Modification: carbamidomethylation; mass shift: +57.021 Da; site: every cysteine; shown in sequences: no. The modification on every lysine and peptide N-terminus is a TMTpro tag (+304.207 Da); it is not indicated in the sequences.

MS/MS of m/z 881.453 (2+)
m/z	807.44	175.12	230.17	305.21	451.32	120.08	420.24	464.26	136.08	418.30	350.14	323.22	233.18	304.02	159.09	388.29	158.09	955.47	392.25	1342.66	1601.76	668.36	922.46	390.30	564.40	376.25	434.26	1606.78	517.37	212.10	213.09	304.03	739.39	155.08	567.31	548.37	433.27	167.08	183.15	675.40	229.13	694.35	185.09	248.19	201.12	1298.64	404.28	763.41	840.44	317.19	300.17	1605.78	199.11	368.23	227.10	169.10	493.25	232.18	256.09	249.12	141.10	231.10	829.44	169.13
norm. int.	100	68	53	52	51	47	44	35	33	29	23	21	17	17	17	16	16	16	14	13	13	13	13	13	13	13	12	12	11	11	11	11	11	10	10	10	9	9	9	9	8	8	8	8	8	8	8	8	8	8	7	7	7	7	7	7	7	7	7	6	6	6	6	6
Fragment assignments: y1+ at 175.12 | y3+ at 317.19 | y4+ at 464.26 | y6+ at 694.35 | y7+ at 807.44 | y8+ at 922.46 | y12+ at 1342.66 | b1+ at 420.24 | b2+ at 567.31 | b3+ at 668.36 | b4+ at 739.39 | b5+ at 840.44 | b6+ at 955.47 | b9+ at 1298.64 | y1-NH3+ at 158.09 | y2-NH3+ at 229.13 | y3-NH3+ at 300.17 | a1+ at 392.25 | internal TE-H2O at 213.09 | internal TE at 231.10 | internal FT at 249.12 | imm F at 120.08 | intact tag at 305.21
Call: DFTATDLTEFAAR
Conf.: 0.99
Competing matches: nothing close
Modified residues: only the fixed ones
Elemental formula: C72[13C]7H121N17[15N]2O26
Calculated mass: 1760.8906 Da
Matched intensity: 48%
Species: Rattus norvegicus
Observed mass: 1760.891 Da
Order not shown by the fragments: T8-E9

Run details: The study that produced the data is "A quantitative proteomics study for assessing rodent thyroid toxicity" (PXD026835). Species of origin: Rattus norvegicus. Sample details: strain: Wistar (RjHan:WI), male; material: liver; fraction: 2. Proteins were digested with trypsin. Recorded with HCD fragmentation (instrument: Q Exactive HF).